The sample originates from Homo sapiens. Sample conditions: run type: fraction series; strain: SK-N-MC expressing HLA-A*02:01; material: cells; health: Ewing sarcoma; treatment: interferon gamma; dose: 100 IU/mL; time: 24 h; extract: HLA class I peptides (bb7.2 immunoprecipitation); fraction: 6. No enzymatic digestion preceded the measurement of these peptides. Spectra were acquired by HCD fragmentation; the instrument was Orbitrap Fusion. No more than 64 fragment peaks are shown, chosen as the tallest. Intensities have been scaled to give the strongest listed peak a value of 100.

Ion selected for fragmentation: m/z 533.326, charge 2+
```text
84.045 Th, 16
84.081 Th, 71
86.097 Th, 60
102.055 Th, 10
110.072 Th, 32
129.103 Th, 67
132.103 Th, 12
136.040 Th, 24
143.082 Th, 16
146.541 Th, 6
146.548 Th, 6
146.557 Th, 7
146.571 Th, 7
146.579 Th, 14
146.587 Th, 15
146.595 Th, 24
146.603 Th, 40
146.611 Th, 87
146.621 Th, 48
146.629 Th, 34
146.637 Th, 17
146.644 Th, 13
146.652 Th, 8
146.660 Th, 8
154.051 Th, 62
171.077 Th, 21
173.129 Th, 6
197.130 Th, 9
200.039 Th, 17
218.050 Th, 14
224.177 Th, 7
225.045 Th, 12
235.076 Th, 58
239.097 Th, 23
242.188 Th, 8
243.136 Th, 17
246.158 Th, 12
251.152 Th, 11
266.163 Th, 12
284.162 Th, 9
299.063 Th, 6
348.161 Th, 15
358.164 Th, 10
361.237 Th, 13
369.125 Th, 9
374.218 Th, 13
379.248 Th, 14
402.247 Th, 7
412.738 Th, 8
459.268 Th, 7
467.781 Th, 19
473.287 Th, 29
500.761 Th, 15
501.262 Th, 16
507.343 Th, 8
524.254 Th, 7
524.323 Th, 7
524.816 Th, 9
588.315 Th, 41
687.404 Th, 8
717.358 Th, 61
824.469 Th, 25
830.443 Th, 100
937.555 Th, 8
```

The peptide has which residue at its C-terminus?
Leucine or isoleucine [L/I].

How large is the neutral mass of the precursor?
(m/z − 1.00728) × 2 = 1064.637 Da.

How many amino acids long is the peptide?
Number of residues: 9.

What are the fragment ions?
y1 (132.103), y6 (687.404), y7 (824.469), y7(2+) (412.738), y8 (937.555), b2 (242.188), b3 (379.248), b4 (507.343), b8(2+) (467.781), y2-18 (243.136), y3-17 (358.164), b2-18 (224.177), b3-18 (361.237), b8-17(2+) (459.268), prec-18(2+) (524.323), prec-17(2+) (524.816), immonium E-18 (84.045), immonium K-17 (84.081), immonium L/I (86.097), immonium E (102.055), immonium H (110.072)

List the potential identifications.
KLHKIANEL (99%)
Probable second peptide in the scan: SM[Oxidation]LEDVQRA/2 at m/z 532.76, with b2 (235.076), y2 (246.158), b3 (348.161), y3 (374.218), y4 (473.287), y5 (588.315), y6 (717.358), y7 (830.443)